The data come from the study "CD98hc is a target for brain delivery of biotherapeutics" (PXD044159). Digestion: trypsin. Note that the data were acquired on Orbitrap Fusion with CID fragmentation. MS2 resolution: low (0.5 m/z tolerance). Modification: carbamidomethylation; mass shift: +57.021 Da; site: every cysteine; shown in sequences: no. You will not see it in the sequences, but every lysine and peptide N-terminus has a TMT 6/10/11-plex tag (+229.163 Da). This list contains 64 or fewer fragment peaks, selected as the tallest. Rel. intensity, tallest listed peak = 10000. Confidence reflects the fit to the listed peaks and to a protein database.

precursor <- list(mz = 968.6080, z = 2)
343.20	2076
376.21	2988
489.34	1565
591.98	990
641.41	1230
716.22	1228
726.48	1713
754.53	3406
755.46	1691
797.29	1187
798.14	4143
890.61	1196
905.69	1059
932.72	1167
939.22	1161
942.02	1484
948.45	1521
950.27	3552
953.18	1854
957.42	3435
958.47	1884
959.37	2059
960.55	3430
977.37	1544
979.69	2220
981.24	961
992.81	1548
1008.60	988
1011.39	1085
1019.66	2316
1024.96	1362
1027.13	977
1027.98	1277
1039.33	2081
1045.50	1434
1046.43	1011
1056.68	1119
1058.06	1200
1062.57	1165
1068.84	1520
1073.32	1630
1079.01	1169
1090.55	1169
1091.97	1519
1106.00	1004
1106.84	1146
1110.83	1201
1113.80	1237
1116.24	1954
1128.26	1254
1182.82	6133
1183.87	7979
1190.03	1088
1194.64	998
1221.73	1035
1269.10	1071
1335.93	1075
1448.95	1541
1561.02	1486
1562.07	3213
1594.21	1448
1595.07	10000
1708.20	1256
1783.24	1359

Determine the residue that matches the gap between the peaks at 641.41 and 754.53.
Delta = 113.12; match: leucine or isoleucine (L/I) (residue mass 113.08).

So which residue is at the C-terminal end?
Lysine (K).

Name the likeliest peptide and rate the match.
LPSNLPQLQNLIK
Match confidence: confident, 99%

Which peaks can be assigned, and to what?
b1 (343.20), y1 (376.21), y2 (489.34), y8++ (591.98), b4 (641.41), a5 (726.48), b5 (754.53), b5 isotope (755.46), y6 (957.42), y6 isotope (958.47), precursor-NH3++ (960.55), b7 (979.69), y8 (1182.82), b12 (1561.02)

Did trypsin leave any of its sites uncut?
No missed cleavages.